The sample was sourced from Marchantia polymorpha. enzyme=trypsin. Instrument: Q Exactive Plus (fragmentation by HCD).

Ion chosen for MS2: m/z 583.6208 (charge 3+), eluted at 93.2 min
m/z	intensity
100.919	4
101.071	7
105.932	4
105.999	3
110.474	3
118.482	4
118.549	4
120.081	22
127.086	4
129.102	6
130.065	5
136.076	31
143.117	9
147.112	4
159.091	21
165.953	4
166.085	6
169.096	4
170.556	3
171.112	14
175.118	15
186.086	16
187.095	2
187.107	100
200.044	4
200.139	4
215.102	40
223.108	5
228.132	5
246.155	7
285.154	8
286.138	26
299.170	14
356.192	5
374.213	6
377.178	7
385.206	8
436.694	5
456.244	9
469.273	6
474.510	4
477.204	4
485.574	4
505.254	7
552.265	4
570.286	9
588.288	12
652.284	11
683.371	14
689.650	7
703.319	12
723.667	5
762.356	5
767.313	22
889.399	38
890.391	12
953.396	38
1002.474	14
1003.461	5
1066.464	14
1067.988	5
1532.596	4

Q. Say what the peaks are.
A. 175.118 (y(1) +R), 246.155 (y(2) +A), 374.213 (y(3) +Q), 505.254 (y(4) +M), 652.284 (y(5) +M(+15.99)), 767.313 (y(6) +D), 953.396 (y(7) +W), 477.204 (y(7)++), 215.102 (b(2) +DV), 286.138 (b(3) +A), 385.206 (b(4) +V), 456.244 (b(5) +A), 570.286 (b(6) +N), 683.371 (b(7) +I), 588.288 (y(5)-CH4SO), 703.319 (y(6)-CH4SO), 889.399 (y(7)-CH4SO), 1002.474 (y(8)-CH4SO), 187.107 (a(2)), 143.117 (internal VA-CO), 171.112 (internal VA), 186.086 (internal AN), 200.139 (internal NI-CO), 228.132 (internal NI), 285.154 (internal VAN), 299.170 (internal ANI), 356.192 (internal AVAN), 101.071 (Q immonium), 159.091 (W immonium)

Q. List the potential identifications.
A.
  DVAVANIIWDM(+15.99)MQAR (confidence 95%)

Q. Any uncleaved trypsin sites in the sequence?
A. No missed cleavages.

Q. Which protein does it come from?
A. PROP1-like PPR domain-containing protein (Mp_7g04570, A0AAF6BW47), residues 419 to 433 (shared; other genes: 1).